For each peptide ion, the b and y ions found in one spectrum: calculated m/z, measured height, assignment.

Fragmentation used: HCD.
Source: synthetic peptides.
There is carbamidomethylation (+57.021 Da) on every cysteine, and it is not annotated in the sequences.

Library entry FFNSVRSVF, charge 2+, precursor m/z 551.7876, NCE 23
<peaks>
166.086: 30 "y1+"
265.155: 4 "y2+"
295.144: 38 "b2+"
376.198: 1 "b6++"
404.719: 3 "y7++"
409.187: 8 "b3+"
419.714: 6 "b7++"
469.248: 20 "b8++"
478.253: 6 "y8++"
496.219: 4 "b4+"
508.288: 11 "y4+"
607.356: 10 "y5+"
694.388: 23 "y6+"
751.389: 4 "b6+"
808.431: 100 "y7+"
838.421: 8 "b7+"
937.489: 24 "b8+"
955.500: 11 "y8+"
</peaks>

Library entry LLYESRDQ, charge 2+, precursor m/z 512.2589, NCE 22
<peaks>
147.076: 2 "y1+"
227.175: 52 "b2+"
262.103: 2 "y2+"
390.239: 5 "b3+"
399.175: 29 "y6++"
418.204: 2 "y3+"
439.224: 1 "b7++"
455.717: 5 "y7++"
505.237: 14 "y4+"
519.281: 3 "b4+"
606.313: 1 "b5+"
634.279: 20 "y5+"
762.414: 1 "b6+"
797.342: 100 "y6+"
877.441: 2 "b7+"
910.427: 7 "y7+"
</peaks>

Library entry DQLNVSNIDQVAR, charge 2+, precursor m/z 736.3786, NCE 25
<peaks>
175.119: 6 "y1+"
244.093: 48 "b2+"
246.156: 8 "y2+"
345.224: 8 "y3+"
357.177: 11 "b3+"
471.220: 14 "b4+"
473.283: 8 "y4+"
570.288: 18 "b5+"
588.310: 20 "y5+"
614.836: 12 "y11++"
657.320: 4 "b6+"
678.865: 1 "y12++"
701.394: 8 "y6+"
815.437: 18 "y7+"
884.447: 7 "b8+"
902.469: 100 "y8+"
1001.537: 35 "y9+"
1115.580: 47 "y10+"
1226.601: 3 "b11+"
1228.664: 22 "y11+"
1297.638: 1 "b12+"
</peaks>